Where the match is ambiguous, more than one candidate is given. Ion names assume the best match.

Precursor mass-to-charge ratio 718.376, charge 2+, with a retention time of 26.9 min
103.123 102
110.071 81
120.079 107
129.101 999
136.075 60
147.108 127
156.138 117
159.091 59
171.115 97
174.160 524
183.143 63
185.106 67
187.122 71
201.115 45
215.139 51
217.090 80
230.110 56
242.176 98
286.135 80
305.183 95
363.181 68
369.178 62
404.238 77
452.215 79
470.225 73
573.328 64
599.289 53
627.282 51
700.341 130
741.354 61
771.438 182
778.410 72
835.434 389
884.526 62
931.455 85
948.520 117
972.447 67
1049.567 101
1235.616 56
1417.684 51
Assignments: y3 (305.183); y8 (778.410); y9 (835.434); y10 (948.520); y11 (1049.567); y1-H2O (129.101); y9-CH4SO (771.438); y10-CH4SO (884.526); b4-H2O (369.178); b5-H2O (470.225)
Peptide call: GDLTTIGGAM[+15.9949]VVTGK
Certainty: 0.90
Next best: nothing close
PTMs: oxidation on M10 | Elemental formula: C60H106N16O22S | Bonds covered: 5 of 14 | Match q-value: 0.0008 | Neutral mass: 1434.737 Da | Peptide ends: one end was not made by the enzyme

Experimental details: Cleaved with trypsin.